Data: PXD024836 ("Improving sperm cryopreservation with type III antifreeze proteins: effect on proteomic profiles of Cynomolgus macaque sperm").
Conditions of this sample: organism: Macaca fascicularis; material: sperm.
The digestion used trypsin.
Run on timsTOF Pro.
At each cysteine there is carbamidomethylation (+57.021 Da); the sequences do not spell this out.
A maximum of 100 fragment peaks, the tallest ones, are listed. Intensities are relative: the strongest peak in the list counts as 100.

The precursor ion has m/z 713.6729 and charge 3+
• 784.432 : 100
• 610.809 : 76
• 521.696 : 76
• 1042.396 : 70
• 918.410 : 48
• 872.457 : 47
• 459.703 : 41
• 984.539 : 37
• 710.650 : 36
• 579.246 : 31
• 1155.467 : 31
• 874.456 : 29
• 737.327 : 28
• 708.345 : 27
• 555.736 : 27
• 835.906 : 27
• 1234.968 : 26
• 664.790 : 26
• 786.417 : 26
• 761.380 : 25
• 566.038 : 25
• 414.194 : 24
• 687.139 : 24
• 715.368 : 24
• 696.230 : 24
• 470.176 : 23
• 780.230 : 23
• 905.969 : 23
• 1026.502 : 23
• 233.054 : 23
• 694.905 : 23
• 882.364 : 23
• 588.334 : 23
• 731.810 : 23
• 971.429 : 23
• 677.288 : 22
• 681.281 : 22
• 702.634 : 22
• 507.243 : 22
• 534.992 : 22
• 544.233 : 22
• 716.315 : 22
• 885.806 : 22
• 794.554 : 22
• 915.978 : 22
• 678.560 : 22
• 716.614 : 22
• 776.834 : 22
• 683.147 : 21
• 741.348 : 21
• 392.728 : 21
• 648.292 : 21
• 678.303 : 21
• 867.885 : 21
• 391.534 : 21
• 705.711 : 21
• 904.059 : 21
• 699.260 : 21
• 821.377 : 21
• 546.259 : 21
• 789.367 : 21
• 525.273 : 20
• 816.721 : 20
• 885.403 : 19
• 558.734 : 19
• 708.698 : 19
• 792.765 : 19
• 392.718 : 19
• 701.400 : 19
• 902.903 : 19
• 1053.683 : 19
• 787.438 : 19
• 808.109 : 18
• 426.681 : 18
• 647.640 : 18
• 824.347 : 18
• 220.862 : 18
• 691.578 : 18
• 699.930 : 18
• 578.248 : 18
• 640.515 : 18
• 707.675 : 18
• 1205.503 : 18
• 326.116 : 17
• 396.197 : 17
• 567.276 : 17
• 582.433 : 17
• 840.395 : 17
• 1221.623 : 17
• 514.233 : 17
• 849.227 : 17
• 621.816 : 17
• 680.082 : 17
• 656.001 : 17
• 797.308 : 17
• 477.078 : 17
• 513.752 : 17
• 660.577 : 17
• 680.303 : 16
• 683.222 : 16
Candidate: FQHPEENCLLSPPVMVNK (60%) / anything else (40%)
Interpreted peaks:
- 392.718: y7²⁺
- 521.696: b8²⁺
- 578.248: b9²⁺
- 678.303: b11²⁺
- 707.675: parent-H2O³⁺
- 784.432: y7
- 882.364: b7
- 984.539: y9
- 1042.396: b8
- 1155.467: b9